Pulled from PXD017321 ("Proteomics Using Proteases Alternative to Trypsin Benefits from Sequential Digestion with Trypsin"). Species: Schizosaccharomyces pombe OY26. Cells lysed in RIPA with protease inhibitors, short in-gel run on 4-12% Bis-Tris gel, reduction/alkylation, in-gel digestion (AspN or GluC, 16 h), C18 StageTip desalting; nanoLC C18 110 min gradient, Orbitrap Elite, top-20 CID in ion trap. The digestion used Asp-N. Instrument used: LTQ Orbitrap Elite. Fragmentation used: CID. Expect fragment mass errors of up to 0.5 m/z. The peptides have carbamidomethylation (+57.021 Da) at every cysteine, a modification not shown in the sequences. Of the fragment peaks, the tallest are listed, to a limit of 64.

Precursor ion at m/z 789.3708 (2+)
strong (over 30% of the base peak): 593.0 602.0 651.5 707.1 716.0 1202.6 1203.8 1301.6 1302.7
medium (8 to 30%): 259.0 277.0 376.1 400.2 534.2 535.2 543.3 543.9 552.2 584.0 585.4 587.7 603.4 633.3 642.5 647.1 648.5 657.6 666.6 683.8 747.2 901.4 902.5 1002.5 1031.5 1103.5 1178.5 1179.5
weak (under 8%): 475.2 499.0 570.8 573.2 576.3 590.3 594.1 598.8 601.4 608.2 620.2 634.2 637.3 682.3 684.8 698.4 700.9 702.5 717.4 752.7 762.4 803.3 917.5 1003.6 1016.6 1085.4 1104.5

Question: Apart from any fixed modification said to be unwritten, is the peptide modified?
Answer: Yes. To report: oxidation on M7.

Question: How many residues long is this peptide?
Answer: Length: 14 residues.

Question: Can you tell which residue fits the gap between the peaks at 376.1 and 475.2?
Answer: Observed difference: 99.1. Matching residue: valine (V). Residue mass: 99.1.

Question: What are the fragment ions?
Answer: y2-H2O at 259.0 | y2 at 277.0 | y3 at 376.1 | b4 at 400.2 | y4 at 475.2 | b10^2 at 552.2 | y5 at 576.3 | b11^2 at 602.0 | b6-NH3 at 608.2 | y11^2 at 647.1 | b12^2 at 651.5 | y12^2 at 682.3 | b13^2 at 716.0 | b8 at 901.4 | b9 at 1002.5 | b9 13C at 1003.6 | b10-H2O at 1085.4 | b10 at 1103.5 | b10 13C at 1104.5 | y10 at 1178.5 | y10 13C at 1179.5 | b11 at 1202.6 | b11 13C at 1203.8 | b12 at 1301.6 | b12 13C at 1302.7

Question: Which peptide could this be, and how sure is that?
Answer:
#1 DVANPKM[Oxidation]ETTVVEE (firm, 99%)

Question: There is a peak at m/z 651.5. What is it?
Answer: The signal at m/z 651.5 corresponds to b12^2, namely the first 12 residues (DVANPKMETTVV), charge 2+.

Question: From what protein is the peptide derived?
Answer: Large ribosomal subunit protein eL31 (rpl31, Q9URX6), residues 100 to 113.